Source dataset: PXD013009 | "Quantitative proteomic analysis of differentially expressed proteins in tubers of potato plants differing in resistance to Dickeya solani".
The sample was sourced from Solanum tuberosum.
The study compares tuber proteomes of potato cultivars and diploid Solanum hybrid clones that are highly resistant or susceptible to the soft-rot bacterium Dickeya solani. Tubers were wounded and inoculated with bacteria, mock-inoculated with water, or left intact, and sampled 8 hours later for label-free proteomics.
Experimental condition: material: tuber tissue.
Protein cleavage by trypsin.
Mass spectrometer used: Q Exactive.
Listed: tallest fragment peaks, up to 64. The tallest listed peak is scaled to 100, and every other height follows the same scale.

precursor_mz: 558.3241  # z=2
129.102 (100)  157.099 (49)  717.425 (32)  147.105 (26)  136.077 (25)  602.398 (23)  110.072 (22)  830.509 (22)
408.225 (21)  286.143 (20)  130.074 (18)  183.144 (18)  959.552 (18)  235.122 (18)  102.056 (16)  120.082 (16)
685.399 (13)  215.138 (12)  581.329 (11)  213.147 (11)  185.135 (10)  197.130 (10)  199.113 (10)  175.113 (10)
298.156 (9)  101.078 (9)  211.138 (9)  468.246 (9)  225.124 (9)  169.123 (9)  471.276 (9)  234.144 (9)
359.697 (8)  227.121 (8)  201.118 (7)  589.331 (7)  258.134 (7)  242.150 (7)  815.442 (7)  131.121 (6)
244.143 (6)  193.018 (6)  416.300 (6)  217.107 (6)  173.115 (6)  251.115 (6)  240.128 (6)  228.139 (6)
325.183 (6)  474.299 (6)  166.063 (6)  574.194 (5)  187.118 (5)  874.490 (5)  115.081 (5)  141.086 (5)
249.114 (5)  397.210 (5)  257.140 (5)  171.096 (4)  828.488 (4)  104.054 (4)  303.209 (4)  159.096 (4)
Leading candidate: GVELDSVLRK
Assignment confidence: 0.99
Alternatives: none in contention
Mods: none; Molecular formula: C48H86N14O16; Calculated mass: 1114.6346 Da; Bonds covered: 6 of 9; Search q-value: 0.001; Neutral mass: 1114.634 Da
Peak identities:
ion	m/z
immonium E	102.056
a2	129.102
b2	157.099
b3	286.143
y2	303.209
y3	416.300
y8-H2O 2+	471.276
y5	602.398
y6	717.425
y7	830.509
y8	959.552